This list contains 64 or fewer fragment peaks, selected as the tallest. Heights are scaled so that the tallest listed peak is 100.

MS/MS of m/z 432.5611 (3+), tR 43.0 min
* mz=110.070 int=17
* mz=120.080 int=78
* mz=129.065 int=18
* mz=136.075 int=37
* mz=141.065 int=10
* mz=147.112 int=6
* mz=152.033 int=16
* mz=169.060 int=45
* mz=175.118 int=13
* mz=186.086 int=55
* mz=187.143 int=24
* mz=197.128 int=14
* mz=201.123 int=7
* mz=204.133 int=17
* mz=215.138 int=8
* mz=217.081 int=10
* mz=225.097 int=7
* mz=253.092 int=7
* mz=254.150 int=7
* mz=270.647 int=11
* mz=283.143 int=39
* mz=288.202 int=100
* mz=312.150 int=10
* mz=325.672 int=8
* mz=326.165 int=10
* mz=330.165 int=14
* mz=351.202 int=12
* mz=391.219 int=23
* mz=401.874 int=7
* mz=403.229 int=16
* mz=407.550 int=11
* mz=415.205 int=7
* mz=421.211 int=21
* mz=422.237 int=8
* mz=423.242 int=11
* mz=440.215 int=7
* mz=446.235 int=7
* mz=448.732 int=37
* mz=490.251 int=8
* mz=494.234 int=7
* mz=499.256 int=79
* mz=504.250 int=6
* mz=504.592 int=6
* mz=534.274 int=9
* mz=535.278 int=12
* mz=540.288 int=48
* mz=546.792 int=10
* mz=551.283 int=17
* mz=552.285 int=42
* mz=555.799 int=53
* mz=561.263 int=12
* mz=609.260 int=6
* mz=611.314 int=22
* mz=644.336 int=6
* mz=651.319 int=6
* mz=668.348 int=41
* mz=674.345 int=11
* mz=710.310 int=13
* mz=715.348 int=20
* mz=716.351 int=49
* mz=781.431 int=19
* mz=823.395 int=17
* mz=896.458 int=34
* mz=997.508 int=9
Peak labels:
H immonium: 110.070
b2-NH3: 169.060
y1: 175.118
b2: 186.086
int(LT-CO): 187.143
int(LT-H2O): 197.128
int(LT): 215.138
int(TD): 217.081
int(HD-CO): 225.097
int(HD): 253.092
y4^2: 270.647
y2: 288.202
y5-H2O^2: 325.672
y5-NH3^2: 326.165
int(LTD): 330.165
y6^2: 391.219
y3: 403.229
y7-NH3^2: 440.215
y7^2: 448.732
y8-H2O^2: 490.251
int(DLQH): 494.234
y8^2: 499.256
y4: 540.288
y9-H2O^2: 546.792
y9^2: 555.799
y5-NH3: 651.319
y5: 668.348
y6: 781.431
y7: 896.458
y8: 997.508
ID: GQLTDLQHDIR (0.99)
Error: -1.1 ppm; Bond coverage: 9 of 10; Source protein: Large ribosomal subunit protein mL49 (FGENESH: predicted gene_5.100, A0A0K3CAB0); Taxon: Rhodotorula toruloides; Observed mass: 1294.661 Da; Residues whose order the peaks leave open: G1-Q2

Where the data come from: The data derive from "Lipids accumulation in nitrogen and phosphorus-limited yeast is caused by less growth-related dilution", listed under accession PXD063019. Species listed for the study: Yarrowia lipolytica and Rhodotorula toruloides. The sample: strain: IFO0880; material: cells; method: label-free data-dependent acquisition, Orbitrap Fusion Lumos. Proteolysis: trypsin. Fragment ions were generated by HCD.